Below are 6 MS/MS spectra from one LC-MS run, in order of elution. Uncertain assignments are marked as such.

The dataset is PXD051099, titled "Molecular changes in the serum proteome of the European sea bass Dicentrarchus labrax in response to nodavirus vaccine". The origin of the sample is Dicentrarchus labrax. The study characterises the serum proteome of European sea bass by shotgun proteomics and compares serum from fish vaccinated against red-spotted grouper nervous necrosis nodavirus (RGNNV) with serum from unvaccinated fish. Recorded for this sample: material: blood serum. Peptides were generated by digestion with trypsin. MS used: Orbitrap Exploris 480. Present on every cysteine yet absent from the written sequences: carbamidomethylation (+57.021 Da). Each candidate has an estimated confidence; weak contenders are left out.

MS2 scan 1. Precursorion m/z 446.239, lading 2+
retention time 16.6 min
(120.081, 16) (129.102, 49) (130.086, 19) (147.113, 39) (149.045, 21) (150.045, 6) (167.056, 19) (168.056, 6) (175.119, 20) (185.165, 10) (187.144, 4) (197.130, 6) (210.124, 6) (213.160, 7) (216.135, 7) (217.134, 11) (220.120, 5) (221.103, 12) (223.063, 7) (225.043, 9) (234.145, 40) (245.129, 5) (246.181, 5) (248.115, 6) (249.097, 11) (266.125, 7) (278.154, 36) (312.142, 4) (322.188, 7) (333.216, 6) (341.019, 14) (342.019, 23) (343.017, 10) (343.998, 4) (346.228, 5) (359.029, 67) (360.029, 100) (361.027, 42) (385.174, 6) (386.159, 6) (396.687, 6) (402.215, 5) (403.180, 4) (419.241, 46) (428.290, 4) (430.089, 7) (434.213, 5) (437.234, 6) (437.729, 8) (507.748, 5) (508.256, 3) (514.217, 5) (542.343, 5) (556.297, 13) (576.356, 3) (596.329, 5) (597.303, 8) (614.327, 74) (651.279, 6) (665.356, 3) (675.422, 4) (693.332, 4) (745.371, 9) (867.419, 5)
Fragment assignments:
| m/z | ion |
|---|---|
| 147.113 | y1 |
| 278.154 | y2 |
| 614.327 | b5 |
| 745.371 | b6 |
| 129.102 | y1-H2O |
| 130.086 | y1-NH3 |
| 597.303 | b5-NH3 |
| 437.234 | parent-H2O 2+ |
| 437.729 | parent-NH3 2+ |
Shortlist:
  QRITDMK (prob. 70%)

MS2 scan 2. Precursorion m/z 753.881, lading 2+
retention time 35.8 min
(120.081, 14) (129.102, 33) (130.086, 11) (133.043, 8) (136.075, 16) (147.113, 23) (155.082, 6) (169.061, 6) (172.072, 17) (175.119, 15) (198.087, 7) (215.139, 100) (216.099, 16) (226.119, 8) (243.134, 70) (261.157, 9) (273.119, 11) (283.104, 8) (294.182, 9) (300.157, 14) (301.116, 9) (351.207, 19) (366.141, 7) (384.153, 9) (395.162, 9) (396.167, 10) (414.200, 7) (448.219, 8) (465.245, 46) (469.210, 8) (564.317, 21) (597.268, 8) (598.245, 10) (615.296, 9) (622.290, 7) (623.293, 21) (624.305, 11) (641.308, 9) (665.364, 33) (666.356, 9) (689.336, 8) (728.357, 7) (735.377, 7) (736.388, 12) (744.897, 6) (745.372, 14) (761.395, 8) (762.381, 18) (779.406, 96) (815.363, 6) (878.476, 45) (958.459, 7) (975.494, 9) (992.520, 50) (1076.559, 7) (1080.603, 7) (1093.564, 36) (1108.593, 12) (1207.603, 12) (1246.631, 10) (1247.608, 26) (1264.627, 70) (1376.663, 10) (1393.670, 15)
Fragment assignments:
| m/z | ion |
|---|---|
| 147.113 | y1 |
| 294.182 | y2 |
| 351.207 | y3 |
| 465.245 | y4 |
| 564.317 | y5 |
| 665.364 | y6 |
| 779.406 | y7 |
| 878.476 | y8 |
| 992.520 | y9 |
| 1093.564 | y10 |
| 1207.603 | y11 |
| 1264.627 | y12 |
| 1393.670 | y13 |
| 243.134 | b2 |
| 300.157 | b3 |
| 414.200 | b4 |
| 728.357 | b7 |
| 129.102 | y1-H2O |
| 130.086 | y1-NH3 |
| 448.219 | y4-NH3 |
| 761.395 | y7-H2O |
| 762.381 | y7-NH3 |
| 975.494 | y9-NH3 |
| 1246.631 | y12-H2O |
| 1247.608 | y12-NH3 |
| 624.305 | y12-NH3 2+ |
| 1376.663 | y13-NH3 |
| 215.139 | a2 |
| 745.372 | parent-NH3 2+ |
| 172.072 | internal-GN |
| 198.087 | internal-NT-H2O |
| 216.099 | internal-NT |
| 273.119 | internal-GNT |
| 283.104 | internal-EGN-H2O |
| 301.116 | internal-EGN |
| 120.081 | immonium F |
Shortlist:
  IEGNTNVNTVNGFK (prob. 99%)
PTMs: none; Theoretical neutral mass: 1505.7474 Da; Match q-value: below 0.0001; Stretches of unproven order: none

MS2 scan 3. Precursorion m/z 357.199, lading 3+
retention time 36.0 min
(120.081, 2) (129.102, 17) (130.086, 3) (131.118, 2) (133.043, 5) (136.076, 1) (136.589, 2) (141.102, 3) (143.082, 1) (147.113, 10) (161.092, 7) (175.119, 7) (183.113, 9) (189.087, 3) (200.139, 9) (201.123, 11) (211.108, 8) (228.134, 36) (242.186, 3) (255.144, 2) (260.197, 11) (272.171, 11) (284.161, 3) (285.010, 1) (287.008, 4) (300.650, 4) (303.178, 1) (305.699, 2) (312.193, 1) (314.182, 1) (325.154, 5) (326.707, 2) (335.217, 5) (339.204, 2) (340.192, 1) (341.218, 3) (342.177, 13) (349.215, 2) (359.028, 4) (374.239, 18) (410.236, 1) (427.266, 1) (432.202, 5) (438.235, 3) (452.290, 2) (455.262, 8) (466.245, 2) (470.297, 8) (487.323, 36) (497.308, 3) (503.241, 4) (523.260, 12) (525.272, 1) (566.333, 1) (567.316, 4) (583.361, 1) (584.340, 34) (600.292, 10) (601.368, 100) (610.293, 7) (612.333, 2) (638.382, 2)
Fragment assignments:
| m/z | ion |
|---|---|
| 175.119 | y1 |
| 272.171 | y2 |
| 136.589 | y2 2+ |
| 432.202 | y3 |
| 503.241 | y4 |
| 600.292 | y5 |
| 300.650 | y5 2+ |
| 470.297 | b4 |
| 638.382 | b6 |
| 255.144 | y2-NH3 |
| 211.108 | b2-H2O |
| 339.204 | b3-H2O |
| 452.290 | b4-H2O |
| 201.123 | a2 |
| 133.043 | immonium C(cam) |
Shortlist:
  DIKLPACPR (prob. 99%)
PTMs: only the fixed ones; Theoretical neutral mass: 1068.5750 Da; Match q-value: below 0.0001; Stretches of unproven order: D1-L4

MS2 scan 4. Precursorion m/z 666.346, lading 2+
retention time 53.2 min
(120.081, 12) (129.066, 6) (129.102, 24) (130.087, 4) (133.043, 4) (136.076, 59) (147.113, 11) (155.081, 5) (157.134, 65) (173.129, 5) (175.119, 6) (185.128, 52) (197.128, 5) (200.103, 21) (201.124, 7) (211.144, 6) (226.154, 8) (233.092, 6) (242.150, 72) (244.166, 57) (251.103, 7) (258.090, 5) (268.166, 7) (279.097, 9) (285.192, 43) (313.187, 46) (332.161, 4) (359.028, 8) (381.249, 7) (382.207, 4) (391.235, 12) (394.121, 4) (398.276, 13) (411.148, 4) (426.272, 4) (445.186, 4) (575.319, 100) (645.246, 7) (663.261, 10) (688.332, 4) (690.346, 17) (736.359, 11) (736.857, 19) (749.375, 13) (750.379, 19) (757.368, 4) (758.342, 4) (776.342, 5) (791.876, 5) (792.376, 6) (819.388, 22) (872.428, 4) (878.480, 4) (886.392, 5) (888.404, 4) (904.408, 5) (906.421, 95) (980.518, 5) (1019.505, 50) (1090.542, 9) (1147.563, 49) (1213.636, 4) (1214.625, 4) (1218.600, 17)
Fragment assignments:
| m/z | ion |
|---|---|
| 147.113 | y1 |
| 244.166 | y2 |
| 391.235 | y3 |
| 575.319 | y5 |
| 690.346 | y6 |
| 819.388 | y7 |
| 906.421 | y8 |
| 1019.505 | y9 |
| 1090.542 | y10 |
| 1147.563 | y11 |
| 1218.600 | y12 |
| 185.128 | b2 |
| 242.150 | b3 |
| 313.187 | b4 |
| 426.272 | b5 |
| 757.368 | b8 |
| 129.102 | y1-H2O |
| 130.087 | y1-NH3 |
| 226.154 | y2-H2O |
| 888.404 | y8-H2O |
| 157.134 | a2 |
| 285.192 | a4 |
| 398.276 | a5 |
| 129.066 | internal-AG |
| 173.129 | internal-LS-CO |
| 200.103 | internal-AGA |
| 201.124 | internal-LS |
| 332.161 | internal-PSF |
| 120.081 | immonium F |
Shortlist:
  LAGALSEDPSFPK (prob. 99%)
PTMs: none; Theoretical neutral mass: 1330.6769 Da; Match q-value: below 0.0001; Stretches of unproven order: P9-S10

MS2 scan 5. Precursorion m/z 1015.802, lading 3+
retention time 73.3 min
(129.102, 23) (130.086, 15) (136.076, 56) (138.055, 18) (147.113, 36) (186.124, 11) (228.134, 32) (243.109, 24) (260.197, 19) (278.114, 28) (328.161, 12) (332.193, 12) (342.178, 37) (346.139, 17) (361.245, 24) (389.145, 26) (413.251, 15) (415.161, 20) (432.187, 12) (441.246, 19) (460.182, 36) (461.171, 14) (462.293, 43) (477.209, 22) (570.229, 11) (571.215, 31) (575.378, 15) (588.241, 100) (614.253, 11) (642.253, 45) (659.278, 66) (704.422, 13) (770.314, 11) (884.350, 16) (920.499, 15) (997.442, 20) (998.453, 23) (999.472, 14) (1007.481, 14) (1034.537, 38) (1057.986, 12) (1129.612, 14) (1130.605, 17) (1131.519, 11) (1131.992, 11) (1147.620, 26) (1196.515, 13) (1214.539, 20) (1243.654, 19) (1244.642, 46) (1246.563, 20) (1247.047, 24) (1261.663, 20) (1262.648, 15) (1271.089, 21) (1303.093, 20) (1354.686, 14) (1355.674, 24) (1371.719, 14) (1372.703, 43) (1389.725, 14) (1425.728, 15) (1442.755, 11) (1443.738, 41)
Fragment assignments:
| m/z | ion |
|---|---|
| 147.113 | y1 |
| 332.193 | y3 |
| 1057.986 | y20 2+ |
| 1303.093 | y24 2+ |
| 228.134 | b2 |
| 342.178 | b3 |
| 441.246 | b4 |
| 129.102 | y1-H2O |
| 130.086 | y1-NH3 |
| 1271.089 | y24-CH4SO 2+ |
| 413.251 | a4 |
Shortlist:
  LNNVLTEM[Oxidation]GMTDM[Oxidation]FGDRADLSGIAEGQK (prob. 55%)
  LNNVLTEM[Oxidation]GM[Oxidation]TDMFGDRADLSGIAEGQK (prob. 30%)
These differ only in where the modification sits.

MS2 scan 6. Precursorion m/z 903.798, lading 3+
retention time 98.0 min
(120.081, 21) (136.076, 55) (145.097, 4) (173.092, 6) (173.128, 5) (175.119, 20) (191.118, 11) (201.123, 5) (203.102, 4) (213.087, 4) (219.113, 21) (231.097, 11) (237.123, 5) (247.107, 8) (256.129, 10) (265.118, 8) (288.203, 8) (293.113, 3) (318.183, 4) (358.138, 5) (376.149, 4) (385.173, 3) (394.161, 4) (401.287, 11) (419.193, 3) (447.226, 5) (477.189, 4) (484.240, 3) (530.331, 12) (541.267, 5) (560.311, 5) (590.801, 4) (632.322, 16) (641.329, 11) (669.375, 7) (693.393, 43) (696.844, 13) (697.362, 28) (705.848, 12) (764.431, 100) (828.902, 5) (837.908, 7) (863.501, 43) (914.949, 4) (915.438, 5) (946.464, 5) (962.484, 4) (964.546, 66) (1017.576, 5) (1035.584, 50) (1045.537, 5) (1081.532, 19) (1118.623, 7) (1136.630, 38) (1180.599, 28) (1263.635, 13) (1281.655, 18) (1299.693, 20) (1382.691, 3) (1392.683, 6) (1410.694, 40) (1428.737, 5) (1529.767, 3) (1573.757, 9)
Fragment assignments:
| m/z | ion |
|---|---|
| 175.119 | y1 |
| 288.203 | y2 |
| 401.287 | y3 |
| 530.331 | y4 |
| 693.393 | y5 |
| 764.431 | y6 |
| 863.501 | y7 |
| 964.546 | y8 |
| 1035.584 | y9 |
| 1136.630 | y10 |
| 1299.693 | y11 |
| 1428.737 | y12 |
| 219.113 | b2 |
| 318.183 | b3 |
| 447.226 | b4 |
| 560.311 | b5 |
| 697.362 | b6 |
| 1081.532 | b10 |
| 541.267 | b10 2+ |
| 1180.599 | b11 |
| 590.801 | b11 2+ |
| 1281.655 | b12 |
| 641.329 | b12 2+ |
| 1410.694 | b13 |
| 705.848 | b13 2+ |
| 1573.757 | b14 |
| 837.908 | b15 2+ |
| 1017.576 | y9-H2O |
| 1118.623 | y10-H2O |
| 1263.635 | b12-H2O |
| 632.322 | b12-H2O 2+ |
| 1392.683 | b13-H2O |
| 696.844 | b13-H2O 2+ |
| 828.902 | b15-H2O 2+ |
| 914.949 | b17-H2O 2+ |
| 191.118 | a2 |
| 669.375 | a6 |
| 1382.691 | a13 |
| 145.097 | internal-TA-CO |
| 173.092 | internal-TA |
| 173.128 | internal-VT-CO |
| 201.123 | internal-VT |
| 203.102 | internal-TE-CO |
| 213.087 | internal-TE-H2O |
| 231.097 | internal-TE |
| 237.123 | internal-YT-CO |
| 247.107 | internal-YT-H2O |
| 256.129 | internal-PTG |
| 265.118 | internal-YT |
| 293.113 | internal-EY |
| 376.149 | internal-TEY-H2O |
| 385.173 | internal-PTGE |
| 394.161 | internal-TEY |
| 484.240 | internal-PTGEV |
| 120.081 | immonium F |
| 136.076 | immonium Y |
Shortlist:
  FAVELHPTGEVTEYTATVAYELLR (prob. 99%)
PTMs: none; Theoretical neutral mass: 2708.3697 Da; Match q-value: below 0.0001; Stretches of unproven order: F1-A2, P7-E10